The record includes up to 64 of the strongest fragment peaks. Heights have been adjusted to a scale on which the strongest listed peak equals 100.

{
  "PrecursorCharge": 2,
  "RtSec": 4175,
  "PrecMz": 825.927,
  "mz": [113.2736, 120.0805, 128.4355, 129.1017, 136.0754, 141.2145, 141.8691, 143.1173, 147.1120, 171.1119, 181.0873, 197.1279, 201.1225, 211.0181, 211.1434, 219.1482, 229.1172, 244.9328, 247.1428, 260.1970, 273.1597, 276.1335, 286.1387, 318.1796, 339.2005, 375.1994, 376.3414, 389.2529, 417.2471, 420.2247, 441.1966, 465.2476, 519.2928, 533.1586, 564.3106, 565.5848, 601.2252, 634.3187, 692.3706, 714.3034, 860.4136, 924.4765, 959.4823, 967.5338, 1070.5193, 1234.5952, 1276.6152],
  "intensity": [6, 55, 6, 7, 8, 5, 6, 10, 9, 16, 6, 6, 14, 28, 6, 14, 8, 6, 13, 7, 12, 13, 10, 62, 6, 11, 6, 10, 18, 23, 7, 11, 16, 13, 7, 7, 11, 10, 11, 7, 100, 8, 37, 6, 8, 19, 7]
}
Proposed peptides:
1. AVFVFQVPEDVC(cam)IK	0.99
Mods: carbamidomethylation on C12
Chemical formula: C77H119N17O21S
Bonds covered: 11 of 13
Source protein: UMP-CMP kinase (LOC116299753, A0A6P8I6Z7)
Location: 132-145
Neutral mass: 1649.839 Da
Peak annotations:
120.08	immonium F
129.10	y1-H2O
143.12	a2
147.11	y1
171.11	b2
197.13	int VP
219.15	int VF-CO
247.14	int VF
260.20	y2
276.13	int FQ
318.18	b3
375.20	int VFQ
389.25	a4
417.25	b4
420.22	y3
441.20	int VPED
519.29	y4
564.31	b5
601.23	int PEDVC(cam)
634.32	y5
692.37	b6
714.30	int PEDVC(cam)I
860.41	y7
959.48	y8
1070.52	y9-NH3
1234.60	y10

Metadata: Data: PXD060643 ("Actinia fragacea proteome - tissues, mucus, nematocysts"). The sample was sourced from Actinia fragacea. Sample conditions: extract: SDT buffer protein extract, trypsin digest. Enzyme used for proteolysis: trypsin. The instrument in this experiment was Q Exactive HF; ions were fragmented by HCD.